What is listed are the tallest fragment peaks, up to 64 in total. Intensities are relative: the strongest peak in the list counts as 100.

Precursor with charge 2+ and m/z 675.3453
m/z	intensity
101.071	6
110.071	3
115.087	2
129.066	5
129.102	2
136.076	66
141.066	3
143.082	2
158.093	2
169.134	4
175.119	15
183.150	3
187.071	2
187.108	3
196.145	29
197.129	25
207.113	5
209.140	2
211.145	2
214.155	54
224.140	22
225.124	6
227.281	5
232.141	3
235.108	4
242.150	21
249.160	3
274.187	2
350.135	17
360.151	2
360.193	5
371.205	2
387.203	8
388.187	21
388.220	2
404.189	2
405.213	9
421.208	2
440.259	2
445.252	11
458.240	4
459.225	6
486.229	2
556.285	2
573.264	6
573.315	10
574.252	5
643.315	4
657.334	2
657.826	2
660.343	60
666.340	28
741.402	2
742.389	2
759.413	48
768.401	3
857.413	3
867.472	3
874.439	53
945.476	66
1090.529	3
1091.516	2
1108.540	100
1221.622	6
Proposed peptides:
1. QLYADVSQGNVR, 99%
Elemental formula: C57H92N18O20 | Precursor error: +1.9 ppm | Explained intensity: 85% | Cleavages seen: 10 of 11 | Measured neutral mass: 1348.676 Da | Order not fixed by the main ion series: G9-N10
Interpreted peaks: 101.071 a1, 136.076 Imm-Y, 158.093 y1-NH3, 175.119 y1, 187.071 internal AD, 187.108 internal VS, 207.113 internal YA-CO, 214.155 a2, 224.140 b2-H2O, 225.124 b2-NH3, 235.108 internal YA, 242.150 b2, 274.187 y2, 350.135 internal YAD, 371.205 y3-NH3, 387.203 b3-H2O, 388.187 b3-NH3, 405.213 b3, 445.252 y4, 458.240 b4-H2O, 459.225 b4-NH3, 556.285 y5-NH3, 573.264 b5-H2O, 573.315 y5, 574.252 b5-NH3, 643.315 y6-NH3, 660.343 y6, 666.340 precursor-H2O++, 741.402 y7-H2O, 742.389 y7-NH3, 759.413 y7, 857.413 y8-NH3, 874.439 y8, 945.476 y9, 1090.529 y10-H2O, 1091.516 y10-NH3, 1108.540 y10, 1221.622 y11

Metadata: Cleaved with trypsin. Fragment ions were generated by HCD.